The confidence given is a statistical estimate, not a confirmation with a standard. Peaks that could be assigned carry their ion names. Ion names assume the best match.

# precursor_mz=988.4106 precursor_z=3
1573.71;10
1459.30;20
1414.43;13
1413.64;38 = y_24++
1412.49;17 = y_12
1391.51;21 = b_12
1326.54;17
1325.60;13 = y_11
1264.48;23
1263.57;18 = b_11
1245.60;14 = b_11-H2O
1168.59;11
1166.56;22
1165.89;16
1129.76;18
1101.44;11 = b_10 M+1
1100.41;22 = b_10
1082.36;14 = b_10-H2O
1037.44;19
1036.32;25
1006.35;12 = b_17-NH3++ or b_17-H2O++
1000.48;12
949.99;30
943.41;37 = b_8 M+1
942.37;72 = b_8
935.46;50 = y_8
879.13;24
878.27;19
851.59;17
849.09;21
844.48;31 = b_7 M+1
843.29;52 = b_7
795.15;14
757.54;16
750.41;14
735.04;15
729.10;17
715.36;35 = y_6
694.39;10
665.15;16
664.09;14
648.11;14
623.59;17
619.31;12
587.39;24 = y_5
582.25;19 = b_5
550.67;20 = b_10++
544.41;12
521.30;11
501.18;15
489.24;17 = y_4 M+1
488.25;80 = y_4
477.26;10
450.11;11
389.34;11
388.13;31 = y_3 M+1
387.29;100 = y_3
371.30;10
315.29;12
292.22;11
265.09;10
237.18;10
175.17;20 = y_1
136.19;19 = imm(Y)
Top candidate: HGQC[+57.0215]VNM[+15.9949]VGTYQC[+57.0215]SC[+57.0215]ETGYQVTPDR
ID confidence: high, 99%
Theoretical neutral mass: 2962.2102 Da | Error: -0.1 ppm | Share of listed intensity explained: 57% | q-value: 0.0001 | Order not shown by the fragments: G2-V5, N6-M7, G9-T10, C15-T17, G18-Y19, P23-D24

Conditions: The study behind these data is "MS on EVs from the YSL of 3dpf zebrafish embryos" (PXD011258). This one is from Danio rerio. Sample conditions: material: extracellular vesicles. Proteolysis was carried out with trypsin. Tandem mass spectra were obtained on LTQ Orbitrap by means of HCD fragmentation. Low-resolution MS/MS; allow 0.5 m/z on fragment masses.